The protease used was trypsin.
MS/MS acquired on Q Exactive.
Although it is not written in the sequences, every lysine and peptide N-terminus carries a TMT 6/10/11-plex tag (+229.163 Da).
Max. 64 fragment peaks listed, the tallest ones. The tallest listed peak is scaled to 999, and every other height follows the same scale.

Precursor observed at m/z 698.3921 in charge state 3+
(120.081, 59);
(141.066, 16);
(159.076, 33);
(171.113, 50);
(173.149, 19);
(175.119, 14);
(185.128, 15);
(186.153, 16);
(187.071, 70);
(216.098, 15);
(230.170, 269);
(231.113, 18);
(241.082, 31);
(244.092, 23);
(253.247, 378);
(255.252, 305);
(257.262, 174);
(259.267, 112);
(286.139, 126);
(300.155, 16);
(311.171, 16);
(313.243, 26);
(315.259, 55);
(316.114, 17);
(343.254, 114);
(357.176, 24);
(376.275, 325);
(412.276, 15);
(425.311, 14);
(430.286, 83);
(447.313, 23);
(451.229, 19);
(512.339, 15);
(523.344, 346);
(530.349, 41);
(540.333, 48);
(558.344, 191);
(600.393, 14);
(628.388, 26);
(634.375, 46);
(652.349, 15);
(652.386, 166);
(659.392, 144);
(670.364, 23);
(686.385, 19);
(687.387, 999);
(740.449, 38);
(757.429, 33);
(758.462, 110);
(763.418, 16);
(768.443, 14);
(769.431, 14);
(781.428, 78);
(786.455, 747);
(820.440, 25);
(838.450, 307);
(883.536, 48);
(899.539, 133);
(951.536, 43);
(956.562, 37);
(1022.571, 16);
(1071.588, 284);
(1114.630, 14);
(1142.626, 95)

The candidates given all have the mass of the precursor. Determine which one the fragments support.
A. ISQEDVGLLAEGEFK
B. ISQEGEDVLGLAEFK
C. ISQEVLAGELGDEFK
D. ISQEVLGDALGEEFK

D - ISQEVLGDALGEEFK.

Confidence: 0.99
Matched peaks:
120.081,immonium F
159.076,int(DA-CO)
171.113,int(LG)
185.128,int(AL)
187.071,int(DA)
216.098,int(SQ)
230.170,tag ion
244.092,int(GDA)
286.139,int(LGD)
300.155,int(DAL)
315.259,a1
316.114,int(GEE)
343.254,b1
357.176,int(QEV)
376.275,y1
412.276,b2-H2O
430.286,b2
523.344,y2
530.349,a3
540.333,b3-H2O
558.344,b3
634.375,y3-H2O
652.386,y3
659.392,a4
670.364,b4-NH3
687.387,b4
758.462,a5
763.418,y4-H2O
768.443,b5-H2O
769.431,b5-NH3
781.428,y4
786.455,b5
820.440,y5-H2O
838.450,y5
899.539,b6
951.536,y6
956.562,b7
1022.571,y7
1071.588,b8
1114.630,a9
1142.626,b9